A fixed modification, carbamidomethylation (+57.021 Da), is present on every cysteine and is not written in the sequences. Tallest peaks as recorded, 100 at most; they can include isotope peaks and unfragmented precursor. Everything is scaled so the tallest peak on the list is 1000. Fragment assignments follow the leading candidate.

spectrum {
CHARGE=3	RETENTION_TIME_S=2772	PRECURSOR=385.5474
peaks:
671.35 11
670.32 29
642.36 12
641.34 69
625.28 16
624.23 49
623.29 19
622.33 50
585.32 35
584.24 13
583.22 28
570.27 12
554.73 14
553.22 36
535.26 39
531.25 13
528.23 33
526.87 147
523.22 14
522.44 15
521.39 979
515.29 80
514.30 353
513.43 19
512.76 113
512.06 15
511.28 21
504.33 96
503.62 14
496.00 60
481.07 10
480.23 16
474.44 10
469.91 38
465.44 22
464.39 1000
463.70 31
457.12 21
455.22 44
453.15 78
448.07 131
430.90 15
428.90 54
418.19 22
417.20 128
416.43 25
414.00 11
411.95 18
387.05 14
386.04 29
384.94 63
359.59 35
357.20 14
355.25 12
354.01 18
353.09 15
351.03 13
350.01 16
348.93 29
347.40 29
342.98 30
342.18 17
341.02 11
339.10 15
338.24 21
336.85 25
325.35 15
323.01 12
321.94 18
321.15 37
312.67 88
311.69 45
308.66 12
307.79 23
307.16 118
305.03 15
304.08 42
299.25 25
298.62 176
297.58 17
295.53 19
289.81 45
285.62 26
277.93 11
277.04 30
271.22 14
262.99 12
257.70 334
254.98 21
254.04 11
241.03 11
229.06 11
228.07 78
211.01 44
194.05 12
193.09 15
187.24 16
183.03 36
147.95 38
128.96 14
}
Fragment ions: 147.95 is y(1), 228.07 is b(2), 257.70 is y(4)^2+, 285.62 is b(5)^2+, 304.08 is y(2), 321.15 is b(6)^2+, 417.20 is y(3), 418.19 is y(3) isotope, 455.22 is b(4), 464.39 is y(8)^2+, 504.33 is b(9)^2+, 512.76 is y(9)-NH3^2+ or y(9)-H2O^2+, 514.30 is y(4), 515.29 is y(4) isotope, 521.39 is y(9)^2+, 585.32 is y(5), 641.34 is b(6), 642.36 is b(6) isotope
Peptide matches:
- LNARDAPLRE (prob. 0.99)
Error: +0.0 ppm
Intensity explained: 59%
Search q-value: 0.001
Protein: Sulfate adenylyltransferase (sua1, P78937)
Location: 9-18
Precursor neutral mass: 1153.620 Da
Peptide ends: one end was not made by the enzyme

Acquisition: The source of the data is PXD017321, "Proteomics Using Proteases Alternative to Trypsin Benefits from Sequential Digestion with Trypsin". The sample was taken from Schizosaccharomyces pombe OY26. Recorded for this sample: strain: oy26; material: whole cell lysate; extract: in-gel digest with GluC. Enzyme used for proteolysis: Glu-C. The instrument in this experiment was LTQ Orbitrap Elite; ions were fragmented by CID. Fragment masses are of low resolution, good to about 0.5 m/z.